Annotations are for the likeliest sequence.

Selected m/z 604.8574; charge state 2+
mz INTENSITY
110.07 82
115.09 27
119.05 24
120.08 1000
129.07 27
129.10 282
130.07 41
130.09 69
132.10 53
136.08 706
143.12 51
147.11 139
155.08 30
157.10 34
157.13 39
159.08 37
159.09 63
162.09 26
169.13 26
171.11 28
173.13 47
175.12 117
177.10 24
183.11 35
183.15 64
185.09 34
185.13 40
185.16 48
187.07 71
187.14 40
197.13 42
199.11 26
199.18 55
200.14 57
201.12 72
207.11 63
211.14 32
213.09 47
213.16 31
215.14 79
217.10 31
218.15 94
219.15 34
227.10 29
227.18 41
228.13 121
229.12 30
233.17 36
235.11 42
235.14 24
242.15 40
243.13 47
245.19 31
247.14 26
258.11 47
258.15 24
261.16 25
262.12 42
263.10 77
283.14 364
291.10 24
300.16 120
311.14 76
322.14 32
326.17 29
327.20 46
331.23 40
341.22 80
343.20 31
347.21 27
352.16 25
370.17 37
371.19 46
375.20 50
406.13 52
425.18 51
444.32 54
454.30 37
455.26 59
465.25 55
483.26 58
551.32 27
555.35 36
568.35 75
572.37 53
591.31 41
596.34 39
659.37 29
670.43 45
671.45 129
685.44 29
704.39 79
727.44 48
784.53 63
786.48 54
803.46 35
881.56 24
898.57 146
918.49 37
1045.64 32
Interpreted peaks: y1 +K (147.11); y2 +A (218.15); y3 +I (331.23); y4 +L (444.32); y5 +Q (572.37); y6 +V (671.45); y7 +L (784.53); y8 +N (898.57); y9 +F (1045.64); b2 +YF (311.14); b3 +N (425.18); y1-H2O (129.10); y1-NH3 (130.09); y2-H2O (200.14); y2-NH3 (201.12); y5-NH3 (555.35); a2 (283.14); parent-NH3^2 (596.34); internal IA-CO (157.13); internal IA (185.13); internal LV-CO (185.16); internal LI-CO (199.18); internal LV (213.16); internal LI (227.18); internal NL (228.13); internal QL (242.15); internal FN (262.12); internal NLV (327.20); internal LVQ (341.22); internal FNL (375.20); internal LVQL (454.30); internal NLVQ (455.26); immonium F (120.08); immonium Y (136.08)
ID: YFNLVQLIAK
Certainty: firm, 99%
Next best: n/a
Elemental formula: C59H93N13O14; Mass error: +3.1 ppm; Explained intensity: 60%; Bond coverage: 9 of 9; Precursor neutral mass: 1207.700 Da

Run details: The digest was prepared with trypsin. Fragment spectra were generated by HCD and measured on Orbitrap Exploris 480.